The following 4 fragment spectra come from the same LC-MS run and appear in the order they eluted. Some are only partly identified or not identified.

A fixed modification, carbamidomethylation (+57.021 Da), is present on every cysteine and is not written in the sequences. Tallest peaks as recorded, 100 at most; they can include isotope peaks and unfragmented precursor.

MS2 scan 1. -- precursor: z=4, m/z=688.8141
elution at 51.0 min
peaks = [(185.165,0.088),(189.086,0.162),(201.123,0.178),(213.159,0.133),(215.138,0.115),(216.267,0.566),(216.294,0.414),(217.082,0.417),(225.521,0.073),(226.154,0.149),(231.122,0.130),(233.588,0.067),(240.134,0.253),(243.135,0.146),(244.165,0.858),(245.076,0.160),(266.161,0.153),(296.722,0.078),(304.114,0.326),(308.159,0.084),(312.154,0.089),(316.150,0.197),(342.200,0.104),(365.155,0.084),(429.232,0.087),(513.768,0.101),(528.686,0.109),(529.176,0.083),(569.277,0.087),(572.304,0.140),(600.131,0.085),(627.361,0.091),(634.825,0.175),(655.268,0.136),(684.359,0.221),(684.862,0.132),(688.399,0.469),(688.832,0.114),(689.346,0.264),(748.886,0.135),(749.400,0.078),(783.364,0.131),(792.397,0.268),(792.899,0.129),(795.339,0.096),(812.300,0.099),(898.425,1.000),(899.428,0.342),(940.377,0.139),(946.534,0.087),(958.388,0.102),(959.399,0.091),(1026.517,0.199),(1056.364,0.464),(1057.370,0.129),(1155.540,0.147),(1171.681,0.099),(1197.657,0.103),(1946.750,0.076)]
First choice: KHS[Phospho]SYEDELSEVLEKPNDQAEPK
Estimated confidence: weak, 50%
Next best: KHSS[Phospho]YEDELSEVLEKPNDQAEPK - weak, 40%
Localization is not certain.
Peaks accounted for, taking the likeliest candidate: 244.165 y2 | 572.304 y5 | 898.425 y8 | 1026.517 y9 | 513.768 y9 2+ | 634.825 y11 2+ | 684.359 y12 2+ | 748.886 y13 2+ | 792.397 y14 2+ | 266.161 b2 | 217.082 b3 2+ | 812.300 b6 | 1056.364 b8 | 528.686 b8 2+ | 226.154 y2-H2O | 783.364 y7-H2O | 569.277 y10-H2O 2+ | 958.388 b8-H3PO4 | 185.165 int VL-CO | 201.123 int LS | 213.159 int VL | 215.138 int EL-CO | 243.135 int EL | 245.076 int ED | 316.150 int SEV | 342.200 int EVL | 429.232 int LSEV | 655.268 int PNDQAE | 684.862 y12 2+ iso1 | 792.899 y14 2+ iso1 | 899.428 y8 iso1 | 959.399 b8-H3PO4 iso1 | 1057.370 b8 iso1

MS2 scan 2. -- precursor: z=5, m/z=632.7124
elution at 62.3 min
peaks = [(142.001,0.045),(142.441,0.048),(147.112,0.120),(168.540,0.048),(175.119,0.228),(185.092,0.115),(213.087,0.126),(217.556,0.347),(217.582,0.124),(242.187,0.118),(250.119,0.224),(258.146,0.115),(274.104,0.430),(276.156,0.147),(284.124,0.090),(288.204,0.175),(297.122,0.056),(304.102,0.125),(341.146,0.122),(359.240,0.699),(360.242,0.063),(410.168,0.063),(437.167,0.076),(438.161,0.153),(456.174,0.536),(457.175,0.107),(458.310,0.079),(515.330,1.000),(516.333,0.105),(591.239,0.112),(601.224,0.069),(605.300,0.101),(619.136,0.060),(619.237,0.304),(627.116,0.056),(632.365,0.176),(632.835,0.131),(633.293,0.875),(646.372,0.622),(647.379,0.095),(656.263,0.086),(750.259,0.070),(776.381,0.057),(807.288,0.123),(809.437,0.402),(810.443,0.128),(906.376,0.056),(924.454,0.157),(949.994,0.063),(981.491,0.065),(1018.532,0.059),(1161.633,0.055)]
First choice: PTAGQVTGDQFVLYMGGRQATGDYMGVALR
Estimated confidence: strong, 90%
Elemental formula: C137H215N39O43S2
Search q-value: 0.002
Peaks accounted for: 175.119 y1 | 288.204 y2 | 359.240 y3 | 458.310 y4 | 515.330 y5 | 646.372 y6 | 809.437 y7 | 924.454 y8 | 981.491 y9 | 258.146 int VTG | 274.104 int TGD | 437.167 int TGDY | 360.242 y3 iso1 | 516.333 y5 iso1 | 647.379 y6 iso1 | 810.443 y7 iso1

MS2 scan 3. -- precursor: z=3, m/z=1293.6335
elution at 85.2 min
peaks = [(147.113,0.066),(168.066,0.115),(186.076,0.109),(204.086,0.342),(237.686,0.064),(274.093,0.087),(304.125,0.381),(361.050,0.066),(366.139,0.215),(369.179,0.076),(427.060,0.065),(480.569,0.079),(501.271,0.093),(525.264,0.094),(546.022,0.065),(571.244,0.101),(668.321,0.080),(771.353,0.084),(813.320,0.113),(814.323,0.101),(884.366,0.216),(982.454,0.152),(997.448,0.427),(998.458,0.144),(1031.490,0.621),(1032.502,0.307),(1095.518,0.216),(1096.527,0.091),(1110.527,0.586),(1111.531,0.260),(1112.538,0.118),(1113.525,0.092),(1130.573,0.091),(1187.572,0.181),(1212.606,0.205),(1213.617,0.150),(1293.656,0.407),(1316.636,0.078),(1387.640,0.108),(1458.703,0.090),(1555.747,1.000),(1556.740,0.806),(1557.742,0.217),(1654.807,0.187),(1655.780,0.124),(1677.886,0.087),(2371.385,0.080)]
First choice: AEEPEEGAAIIPGTEADVTAGTLVPAAEGVPVEEAETEK at M+2
Estimated confidence: strong, 90%
Elemental formula: C166H266N40O66
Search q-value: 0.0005
Peaks accounted for: 147.113 y1 | 1031.490 y9 | 1130.573 y10 | 1187.572 y11 | 1316.636 y12 | 1387.640 y13 | 1458.703 y14 | 1555.747 y15 | 1654.807 y16 | 813.320 b8 | 884.366 b9 | 997.448 b10 | 1110.527 b11 | 1113.525 y10-NH3 | 369.179 int PAAE | 525.264 int PAAEGV | 814.323 b8 iso1 | 998.458 b10 iso1 | 1032.502 y9 iso1 | 1111.531 b11 iso1 | 1112.538 b11 iso2 | 1556.740 y15 iso1 | 1557.742 y15 iso2

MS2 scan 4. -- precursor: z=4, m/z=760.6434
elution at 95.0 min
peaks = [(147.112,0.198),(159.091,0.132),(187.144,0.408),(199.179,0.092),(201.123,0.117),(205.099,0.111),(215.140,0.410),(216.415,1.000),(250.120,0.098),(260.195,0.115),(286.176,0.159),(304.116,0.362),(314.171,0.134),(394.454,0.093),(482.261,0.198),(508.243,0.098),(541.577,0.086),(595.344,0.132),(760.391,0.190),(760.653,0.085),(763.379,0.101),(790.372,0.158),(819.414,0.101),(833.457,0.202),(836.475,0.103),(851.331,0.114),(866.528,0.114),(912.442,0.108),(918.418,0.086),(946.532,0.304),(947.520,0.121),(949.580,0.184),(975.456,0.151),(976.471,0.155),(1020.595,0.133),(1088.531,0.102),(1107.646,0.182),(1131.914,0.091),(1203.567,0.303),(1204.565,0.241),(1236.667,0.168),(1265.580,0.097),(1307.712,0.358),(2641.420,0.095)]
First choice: LREEFDQGLDVVLDDSQNVHDVAALLK at M+1
Estimated confidence: strong, 90%
Elemental formula: C132H212N36O46
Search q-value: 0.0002
Peaks accounted for: 147.112 y1 | 260.195 y2 | 187.144 y3 2+ | 819.414 y15 2+ | 790.372 b6 | 918.418 b7 | 975.456 b8 | 1088.531 b9 | 1203.567 b10 | 595.344 y11-H2O 2+ | 760.391 precursor 4+ | 314.171 int DVV | 1204.565 b10 iso1

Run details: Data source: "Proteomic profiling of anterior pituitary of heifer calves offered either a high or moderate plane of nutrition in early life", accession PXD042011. The sample derives from Bos taurus. Recorded for this sample: material: anterior pituitary; time: 21 weeks of age. The sample was digested using trypsin. These are HCD spectra acquired on Q Exactive HF.